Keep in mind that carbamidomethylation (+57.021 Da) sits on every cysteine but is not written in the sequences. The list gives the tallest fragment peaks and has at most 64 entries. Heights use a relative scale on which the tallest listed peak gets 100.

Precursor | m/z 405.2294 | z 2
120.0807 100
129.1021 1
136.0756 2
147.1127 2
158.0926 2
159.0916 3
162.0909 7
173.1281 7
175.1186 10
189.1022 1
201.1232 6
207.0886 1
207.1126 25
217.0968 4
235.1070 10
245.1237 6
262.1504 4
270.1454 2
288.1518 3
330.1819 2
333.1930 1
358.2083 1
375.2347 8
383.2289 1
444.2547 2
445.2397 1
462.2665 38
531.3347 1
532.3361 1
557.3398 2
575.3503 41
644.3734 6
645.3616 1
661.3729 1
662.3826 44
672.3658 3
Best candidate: FSLSISR 98%
Bond coverage: 6 of 6
Precursor neutral mass: 808.444 Da
Residues whose order the peaks leave open: none
Labelled peaks:
- F immonium, 120.0807
- y1-NH3, 158.0926
- internal SL-CO, 173.1281
- y1, 175.1186
- internal SL, 201.1232
- a2, 207.1126
- b2-H2O, 217.0968
- b2, 235.1070
- y2-NH3, 245.1237
- y2, 262.1504
- b3-H2O, 330.1819
- y3-NH3, 358.2083
- y3, 375.2347
- y4-H2O, 444.2547
- y4-NH3, 445.2397
- y4, 462.2665
- y5-H2O, 557.3398
- y5, 575.3503
- y6-H2O, 644.3734
- y6-NH3, 645.3616
- y6, 662.3826

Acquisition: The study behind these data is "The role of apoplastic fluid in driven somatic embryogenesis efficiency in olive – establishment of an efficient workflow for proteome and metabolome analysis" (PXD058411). Taxonomy: Olea europaea subsp. europaea. The digestion used trypsin. Data acquired on Orbitrap Exploris 240.